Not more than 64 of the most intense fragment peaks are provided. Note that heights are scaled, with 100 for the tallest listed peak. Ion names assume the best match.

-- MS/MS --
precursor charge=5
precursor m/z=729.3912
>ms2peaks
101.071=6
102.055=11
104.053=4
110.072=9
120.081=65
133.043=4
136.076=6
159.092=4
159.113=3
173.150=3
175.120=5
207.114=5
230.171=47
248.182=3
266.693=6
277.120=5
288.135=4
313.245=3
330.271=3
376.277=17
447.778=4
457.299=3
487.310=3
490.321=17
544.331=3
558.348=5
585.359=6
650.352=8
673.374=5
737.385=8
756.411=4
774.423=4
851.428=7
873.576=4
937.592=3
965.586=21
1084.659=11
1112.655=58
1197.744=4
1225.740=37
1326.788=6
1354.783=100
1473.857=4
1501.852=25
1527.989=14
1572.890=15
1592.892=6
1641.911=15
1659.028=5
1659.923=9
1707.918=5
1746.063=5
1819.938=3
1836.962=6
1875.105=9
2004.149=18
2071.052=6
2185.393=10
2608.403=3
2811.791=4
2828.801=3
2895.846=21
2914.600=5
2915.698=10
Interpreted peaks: 376.277 [y1+ +K(tmt)], 490.321 [y2+ +N], 650.352 [y3+ +C(cam)], 737.385 [y4+ +S], 851.428 [y5+ +N], 1592.892 [y10+], 1707.918 [y11+ +D], 1836.962 [y12+ +E], 2071.052 [y14+ +SF], 447.778 [b4++], 965.586 [b5+ +A], 1112.655 [b6+ +F], 1225.740 [b7+ +I], 1354.783 [b8+ +E], 1501.852 [b9+ +F], 1572.890 [b10+ +A], 1659.923 [b11+ +S], 2608.403 [b17+], 1819.938 [y12-NH3+], 1641.911 [b11-H2O+], 937.592 [a5+], 1084.659 [a6+], 1197.744 [a7+], 1326.788 [a8+], 1473.857 [a9+], 277.120 [internal EF], 487.310 [internal K(tmt)E], 544.331 [internal DAK(tmt)], 558.348 [internal AK(tmt)E], 673.374 [internal EDAK(tmt)], 102.055 [imm(E)], 120.081 [imm(F)], 133.043 [imm(C(cam))], 136.076 [imm(Y)], 230.171 [cleaved tag]
Best match: (tmt)-SK(tmt)GYAFIEFASFEDAK(tmt)EALNSC(cam)NK(tmt), probability 99%
Elemental formula: C153[13C]16H260N34[15N]4O48S; Calculated mass: 3641.9211 Da; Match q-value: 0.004; Protein match: Nucleolin (NCL, P19338); Position in protein: 522-545; Taxon: Homo sapiens; Order taken from the database: S1-Y4, A15-E17, A18-L19

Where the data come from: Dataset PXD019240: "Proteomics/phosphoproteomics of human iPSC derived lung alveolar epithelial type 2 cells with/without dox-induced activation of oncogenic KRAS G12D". Species sampled: Homo sapiens. Recorded for this sample: strain: iPSC line with NKX2-1 GFP and SFTPC tdTomato reporters; material: iPSC-derived alveolar epithelial type 2 cells; genotype: doxycycline-inducible KRAS G12D in AAVS1; extract: whole proteome; tmt mix: doxycycline vs vehicle. The peptides result from digestion with trypsin. Run on Q Exactive HF-X. Processing: isotope clusters collapsed and converted to charge 1; other peaks left as measured.